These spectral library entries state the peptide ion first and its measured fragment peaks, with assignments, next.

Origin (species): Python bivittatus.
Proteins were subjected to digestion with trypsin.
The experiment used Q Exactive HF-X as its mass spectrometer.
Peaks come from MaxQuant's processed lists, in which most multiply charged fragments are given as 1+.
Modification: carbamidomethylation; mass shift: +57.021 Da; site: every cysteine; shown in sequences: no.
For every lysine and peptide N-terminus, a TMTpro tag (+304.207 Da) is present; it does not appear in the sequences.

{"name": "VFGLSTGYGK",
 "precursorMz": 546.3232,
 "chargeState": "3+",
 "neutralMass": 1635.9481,
 "peak_mz": [110.072, 113.071, 116.071, 119.049, 120.081, 125.071, 136.076, 143.081, 143.118, 147.044, 153.066, 159.076, 161.092, 171.076, 175.119, 182.092, 183.113, 189.087, 193.097, 210.087, 221.092, 228.098, 230.170, 232.177, 233.180, 240.134, 266.150, 305.214, 323.172, 345.156, 376.288, 387.202, 388.287, 404.283, 433.273, 442.769, 451.320, 456.766, 507.338, 508.341, 523.356, 532.341, 551.351, 607.368, 608.373, 671.405, 693.462, 710.415, 721.457, 728.426, 780.493, 790.478, 808.489, 829.475, 855.505, 873.515, 880.484, 891.526, 902.541, 909.536, 916.504, 930.537, 948.547, 966.558],
 "I": [2, 1, 2, 4, 7, 3, 72, 2, 2, 2, 4, 2, 2, 8, 2, 3, 2, 2, 18, 5, 4, 5, 7, 1, 3, 4, 2, 9, 1, 3, 11, 2, 3, 37, 4, 1, 19, 1, 3, 100, 1, 1, 22, 2, 94, 24, 14, 1, 38, 19, 2, 19, 13, 3, 3, 11, 3, 4, 5, 2, 1, 3, 6, 10],
 "assignment": ["", "", "", "", "imm. F", "", "imm. Y", "", "", "", "", "int TG", "int ST-CO", "int ST-H2O", "", "", "", "int ST", "int GY-CO", "", "int GY", "", "", "", "", "", "", "intact tag", "", "", "a1", "", "", "b1", "", "", "y1", "", "", "y2", "a2", "", "b2", "", "b3", "y3", "a4", "y4-H2O", "b4", "y4", "a5", "b5-H2O", "b5", "y5", "", "", "", "b6-H2O", "", "b6", "y6", "", "b7-H2O", "b7"]}
Assignment confidence: almost certain, 99%

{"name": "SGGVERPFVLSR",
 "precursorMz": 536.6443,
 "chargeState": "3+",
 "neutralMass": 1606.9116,
 "peak_mz": [110.072, 112.087, 115.087, 116.071, 120.081, 158.092, 175.119, 217.133, 230.170, 233.180, 245.126, 251.114, 262.151, 269.124, 288.203, 305.214, 323.225, 344.196, 375.235, 418.299, 451.319, 474.303, 506.289, 577.363, 605.357, 621.373, 700.413, 701.399, 717.892, 718.426, 734.402, 751.426, 857.499, 862.506, 874.525, 890.501, 986.542, 1049.572, 1077.564, 1106.627, 1134.621, 1142.631, 1156.640, 1186.636, 1199.653, 1205.695, 1216.682, 1233.691, 1243.669, 1273.668, 1286.685, 1290.679, 1318.779, 1346.775, 1378.753, 1417.766, 1429.759, 1432.773, 1447.781, 1451.796, 1477.785, 1481.795, 1589.907, 1607.917],
 "I": [23, 9, 8, 5, 6, 10, 41, 5, 4, 3, 7, 5, 6, 3, 7, 5, 6, 5, 7, 4, 3, 7, 16, 5, 11, 8, 3, 6, 10, 51, 4, 5, 9, 4, 11, 6, 11, 3, 4, 3, 8, 4, 5, 4, 12, 12, 3, 9, 5, 7, 9, 3, 3, 6, 4, 4, 18, 7, 66, 100, 10, 4, 3, 57],
 "assignment": ["", "imm. R-NH3", "", "", "imm. F", "y1-NH3", "y1", "", "", "", "y2-NH3", "", "y2", "", "", "intact tag", "", "int PFV", "y3", "", "", "y4", "b3", "a4", "b4", "y5", "y6-H2O", "y6-NH3", "", "y6", "b5", "", "y7-NH3", "a6", "y7", "b6", "y8-NH3", "", "", "a8", "b8", "y10-NH3", "", "", "y11-NH3", "a9", "y11", "b9", "", "", "", "", "a10", "b10", "", "", "", "", "", "", "", "", "", "p"]}
Assignment confidence: almost certain, 99%